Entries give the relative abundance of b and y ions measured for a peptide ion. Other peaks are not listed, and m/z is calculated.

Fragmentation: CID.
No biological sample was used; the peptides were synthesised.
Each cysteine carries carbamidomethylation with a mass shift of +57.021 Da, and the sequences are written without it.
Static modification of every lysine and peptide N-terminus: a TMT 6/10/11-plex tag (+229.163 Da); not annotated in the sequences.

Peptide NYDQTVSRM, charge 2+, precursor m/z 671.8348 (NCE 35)
pk 344.21 0.080 b1
pk 393.19 0.030 y3
pk 492.26 0.020 y4
pk 500.23 0.010 y8 2+
pk 507.28 0.080 b2
pk 593.31 0.050 y5
pk 597.31 0.370 b8 2+
pk 622.30 1.000 b3
pk 721.37 0.690 y6
pk 750.36 0.080 b4
pk 836.39 0.050 y7
pk 851.41 0.110 b5
pk 950.48 0.150 b6
pk 999.46 0.070 y8
pk 1037.51 0.040 b7

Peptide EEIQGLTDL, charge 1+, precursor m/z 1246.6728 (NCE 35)
pk 359.21 0.020 b1
pk 488.26 0.190 b2
pk 601.34 0.190 b3
pk 729.40 0.330 b4
pk 786.42 0.320 b5
pk 899.50 0.470 b6
pk 1000.55 0.240 b7
pk 1115.58 1.000 b8

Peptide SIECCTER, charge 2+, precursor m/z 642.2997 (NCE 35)
pk 304.16 0.050 y2
pk 317.20 0.230 b1
pk 363.14 0.020 y5 2+
pk 405.21 0.060 y3
pk 427.66 0.010 y6 2+
pk 430.29 0.260 b2
pk 484.20 0.010 y7 2+
pk 559.33 0.860 b3
pk 565.24 0.100 y4
pk 719.36 0.320 b4
pk 725.27 0.710 y5
pk 854.31 0.330 y6
pk 879.39 0.300 b5
pk 967.40 0.350 y7
pk 980.44 0.260 b6
pk 1109.48 1.000 b7

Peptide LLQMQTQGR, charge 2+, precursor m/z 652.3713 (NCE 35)
pk 231.13 0.090 y4 2+
pk 232.14 0.020 y2
pk 343.25 0.880 b1
pk 360.20 0.060 y3
pk 456.34 0.390 b2
pk 461.25 0.110 y4
pk 584.40 0.510 b3
pk 589.31 0.130 y5
pk 715.44 0.270 b4
pk 720.35 0.350 y6
pk 843.50 0.390 b5
pk 848.40 0.470 y7
pk 944.54 0.200 b6
pk 961.49 1.000 y8
pk 1072.60 0.150 b7
pk 1129.62 0.210 b8

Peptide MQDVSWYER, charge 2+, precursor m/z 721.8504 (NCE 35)
pk 304.16 0.050 y2
pk 361.21 0.320 b1
pk 467.22 0.120 y3
pk 477.72 0.010 y7 2+
pk 489.27 0.040 b2
pk 604.30 0.630 b3
pk 653.30 0.210 y4
pk 703.36 0.740 b4
pk 740.34 0.390 y5
pk 790.40 0.780 b5
pk 839.40 1.000 y6
pk 954.43 0.330 y7
pk 976.48 0.610 b6
pk 1082.49 0.560 y8
pk 1139.54 0.420 b7
pk 1268.58 0.820 b8

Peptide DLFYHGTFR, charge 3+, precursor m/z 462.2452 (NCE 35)
pk 175.12 0.080 y1
pk 309.16 0.470 y5 2+
pk 322.19 0.030 y2
pk 345.20 0.210 b1
pk 390.69 0.130 y6 2+
pk 423.24 0.120 y3
pk 458.28 0.020 b2
pk 480.26 1.000 y4
pk 481.75 0.290 b6 2+
pk 520.77 0.180 y8 2+
pk 532.27 0.060 b7 2+
pk 605.35 0.450 b3
pk 605.81 0.150 b8 2+
pk 617.32 0.300 y5
pk 768.41 0.690 b4
pk 780.38 0.040 y6